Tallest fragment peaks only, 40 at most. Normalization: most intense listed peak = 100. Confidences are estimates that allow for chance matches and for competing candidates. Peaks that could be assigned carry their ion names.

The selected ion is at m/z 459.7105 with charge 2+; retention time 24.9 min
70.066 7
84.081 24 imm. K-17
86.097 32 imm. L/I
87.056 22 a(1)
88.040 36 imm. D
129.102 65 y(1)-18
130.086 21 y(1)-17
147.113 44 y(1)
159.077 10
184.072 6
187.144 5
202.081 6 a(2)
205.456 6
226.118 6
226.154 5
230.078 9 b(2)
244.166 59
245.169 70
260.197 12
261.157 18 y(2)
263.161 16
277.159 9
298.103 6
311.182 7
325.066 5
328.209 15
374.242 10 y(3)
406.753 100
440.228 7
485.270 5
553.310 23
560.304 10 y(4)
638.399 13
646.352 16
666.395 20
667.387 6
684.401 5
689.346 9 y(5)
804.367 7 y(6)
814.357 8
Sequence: NDEE(cam)LNK 70% or NDE(cam)ELNK 15%
Precursor neutral mass: 917.406 Da

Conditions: The biological material was derived from Homo sapiens. Recorded for this sample: material: anti-Flag immunoprecipitate from whole-cell lysate; extract: Flag affinity pull-down, SDS-PAGE gel bands. enzyme=trypsin. How were the spectra acquired? On Q Exactive HF, using HCD.